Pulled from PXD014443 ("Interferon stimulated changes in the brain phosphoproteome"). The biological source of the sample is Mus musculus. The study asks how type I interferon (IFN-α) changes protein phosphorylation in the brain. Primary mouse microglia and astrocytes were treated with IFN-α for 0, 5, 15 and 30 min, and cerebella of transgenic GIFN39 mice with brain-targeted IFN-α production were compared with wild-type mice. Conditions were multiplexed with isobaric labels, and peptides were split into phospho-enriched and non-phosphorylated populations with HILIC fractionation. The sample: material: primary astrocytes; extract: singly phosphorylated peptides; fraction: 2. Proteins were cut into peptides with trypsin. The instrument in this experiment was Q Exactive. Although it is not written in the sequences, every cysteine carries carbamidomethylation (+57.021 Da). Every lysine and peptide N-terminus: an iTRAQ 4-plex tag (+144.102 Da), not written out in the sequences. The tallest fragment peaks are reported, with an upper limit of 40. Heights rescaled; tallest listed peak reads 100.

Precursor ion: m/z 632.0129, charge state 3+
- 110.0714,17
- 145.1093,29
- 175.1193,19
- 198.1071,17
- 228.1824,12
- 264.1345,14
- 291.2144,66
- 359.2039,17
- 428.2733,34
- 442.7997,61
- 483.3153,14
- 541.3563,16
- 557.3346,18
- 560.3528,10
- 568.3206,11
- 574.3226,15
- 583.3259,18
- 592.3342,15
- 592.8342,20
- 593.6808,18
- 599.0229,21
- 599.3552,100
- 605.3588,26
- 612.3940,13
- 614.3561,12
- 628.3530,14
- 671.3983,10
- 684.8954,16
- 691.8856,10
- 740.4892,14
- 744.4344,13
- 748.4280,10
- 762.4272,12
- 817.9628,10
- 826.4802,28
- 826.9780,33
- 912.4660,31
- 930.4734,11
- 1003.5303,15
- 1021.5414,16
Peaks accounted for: {"y1+ +K": 291.2144, "y2+ +H": 428.2733, "y3+ +L": 541.3563, "y4+ +A": 612.3940, "y5++ +K": 442.7997, "y8++ +GGD": 557.3346, "y11-H3PO4++": 691.8856, "y12-H3PO4++": 748.4280, "b3-H3PO4+": 483.3153, "b8-H3PO4+": 912.4660, "b9-H3PO4++": 592.8342, "b10-H3PO4++": 628.3530, "b11-H3PO4++": 684.8954, "p-H3PO4+++": 599.3552, "imm(H)": 110.0714, "tag ion": 145.1093}
Best candidate: RLS[+79.9663]AEGGDKALHK, near certain
Modified residues: phosphorylation on S3; Elemental formula: C70[13C]9H137N23[15N]3O25P; Precursor error: -1.6 ppm; Explained intensity: 55%; Backbone bonds with an ion: 6 of 12; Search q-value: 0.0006; Protein match: Zinc finger SWIM domain-containing protein 8 (Zswim8, Q3UHH1); Location: 562-574; Neutral mass: 1893.017 Da